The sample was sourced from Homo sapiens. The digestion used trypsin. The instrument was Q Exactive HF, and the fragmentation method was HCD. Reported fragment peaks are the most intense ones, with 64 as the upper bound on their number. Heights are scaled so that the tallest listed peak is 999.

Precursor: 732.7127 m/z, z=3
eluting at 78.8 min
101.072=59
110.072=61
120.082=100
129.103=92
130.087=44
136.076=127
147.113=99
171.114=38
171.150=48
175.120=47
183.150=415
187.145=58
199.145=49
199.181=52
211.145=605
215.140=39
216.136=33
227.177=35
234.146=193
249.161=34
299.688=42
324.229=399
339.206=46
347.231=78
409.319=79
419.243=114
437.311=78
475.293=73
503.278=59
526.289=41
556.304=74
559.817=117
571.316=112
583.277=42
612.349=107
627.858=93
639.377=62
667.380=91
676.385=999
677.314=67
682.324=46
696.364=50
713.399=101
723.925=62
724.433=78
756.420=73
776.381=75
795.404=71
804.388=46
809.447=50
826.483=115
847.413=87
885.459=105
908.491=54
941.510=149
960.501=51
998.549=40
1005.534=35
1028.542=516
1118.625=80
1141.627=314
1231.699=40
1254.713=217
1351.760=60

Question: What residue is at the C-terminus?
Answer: The residue is arginine (R).

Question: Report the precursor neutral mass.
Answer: The value is 2195.116 Da, the product of (m/z − 1.00728) and 3.

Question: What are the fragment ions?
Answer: 175.120 [y1], 419.243 [y3], 556.304 [y4], 756.420 [y6], 885.459 [y7], 998.549 [y8], 211.145 [b2], 339.206 [b3], 583.277 [b5], 696.364 [b6], 809.447 [b7], 183.150 [a2], 101.072 [imm Q], 110.072 [imm H], 120.082 [imm F]

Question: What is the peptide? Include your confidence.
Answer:
  PLQEDILM(ox)QNIETVHPFR [99%]

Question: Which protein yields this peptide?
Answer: PHD finger protein 3 (PHF3, Q92576), residues 1738 to 1755.